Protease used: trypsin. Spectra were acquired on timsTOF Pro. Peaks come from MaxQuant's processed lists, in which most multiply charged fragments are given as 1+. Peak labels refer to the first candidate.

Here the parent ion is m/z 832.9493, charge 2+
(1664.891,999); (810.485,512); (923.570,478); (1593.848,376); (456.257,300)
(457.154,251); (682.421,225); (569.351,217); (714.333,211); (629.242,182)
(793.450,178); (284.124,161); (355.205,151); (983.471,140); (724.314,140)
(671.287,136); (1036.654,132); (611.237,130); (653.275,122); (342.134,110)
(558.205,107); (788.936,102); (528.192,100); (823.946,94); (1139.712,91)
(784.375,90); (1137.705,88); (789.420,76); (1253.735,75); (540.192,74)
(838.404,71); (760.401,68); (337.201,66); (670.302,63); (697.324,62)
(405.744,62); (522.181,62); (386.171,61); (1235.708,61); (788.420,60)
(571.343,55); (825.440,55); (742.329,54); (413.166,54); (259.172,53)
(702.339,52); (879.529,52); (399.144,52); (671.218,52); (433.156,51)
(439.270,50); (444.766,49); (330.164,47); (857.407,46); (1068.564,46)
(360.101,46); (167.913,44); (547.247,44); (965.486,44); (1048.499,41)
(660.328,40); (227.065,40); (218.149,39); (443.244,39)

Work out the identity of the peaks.
218.149  y2 +AK
355.205  y3 +H
456.257  y4 +T
569.351  y5 +L
682.421  y6 +L
810.485  y7 +Q
405.744  y7++
923.570  y8 +I
1036.654  y9 +L
1137.705  y10 +T
1593.848  y14
284.124  b3 +APD
413.166  b4 +E
528.192  b5 +D
629.242  b6 +T
742.329  b7 +L
983.471  b9 +IQ
337.201  y3-H2O
793.450  y7-NH3
1235.708  y11-NH3
788.420  y14-H2O++
611.237  b6-H2O
724.314  b7-H2O
714.333  a7
823.946  precursor-H2O++
1664.891  precursor
330.164  int DTL
360.101  int DED
457.154  int PDED
558.205  int PDEDT
671.287  int PDEDTL

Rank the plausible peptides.
  APDEDTLIQLLTHAK, confident

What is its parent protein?
Peptidyl-tRNA hydrolase 2, mitochondrial (Ptrh2, Q8R2Y8), residues 122 to 136.

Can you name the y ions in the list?
y2, y3, y4, y5, y6, y7, y8, y9, y10 and y14.